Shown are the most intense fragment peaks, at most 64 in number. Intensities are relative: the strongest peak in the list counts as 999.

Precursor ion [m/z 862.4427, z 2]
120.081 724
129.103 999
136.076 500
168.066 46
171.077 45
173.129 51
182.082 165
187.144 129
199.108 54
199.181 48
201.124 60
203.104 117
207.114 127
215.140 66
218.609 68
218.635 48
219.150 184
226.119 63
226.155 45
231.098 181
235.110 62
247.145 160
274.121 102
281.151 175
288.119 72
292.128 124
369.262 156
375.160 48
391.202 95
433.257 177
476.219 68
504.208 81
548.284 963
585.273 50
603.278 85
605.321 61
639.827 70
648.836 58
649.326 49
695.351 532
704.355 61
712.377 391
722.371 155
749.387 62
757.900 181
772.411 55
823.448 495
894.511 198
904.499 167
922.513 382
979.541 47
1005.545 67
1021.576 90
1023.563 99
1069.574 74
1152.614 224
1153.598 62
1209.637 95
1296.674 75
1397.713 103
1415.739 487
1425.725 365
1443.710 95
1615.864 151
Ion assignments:
182.082 → y1
281.151 → y2
433.257 → b3
548.284 → b4
695.351 → b5
823.448 → b6
922.513 → b7
1023.563 → b8
1152.614 → b9
1209.637 → b10
605.321 → b10^2
1296.674 → b11
648.836 → b11^2
1443.710 → b12
722.371 → b12^2
904.499 → b7-H2O
1005.545 → b8-H2O
639.827 → b11-H2O^2
1425.725 → b12-H2O
1415.739 → a12
173.129 → int(VT-CO)
201.124 → int(VT)
203.104 → int(TE-CO)
207.114 → int(SF-CO)
219.150 → int(FV-CO)
231.098 → int(TE)
235.110 → int(SF)
247.145 → int(FV)
274.121 → int(GSF-H2O)
288.119 → int(TEG)
292.128 → int(GSF)
391.202 → int(DFK)
120.081 → imm. F
136.076 → imm. Y
Call: RYLDFKVTEGSFVY
Match confidence: almost certain, 99%
Next best: -
Modifications: none
Error: +5.3 ppm
Explained intensity: 67%
Cleavages seen: 11 of 13
Organism: Homo sapiens

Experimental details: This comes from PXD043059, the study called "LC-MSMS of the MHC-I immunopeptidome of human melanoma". Organism: Homo sapiens. Sample details: extract: MHC class I immunoprecipitated peptides. These peptides were analyzed without prior protease digestion. For these measurements the instrument was orbitrap.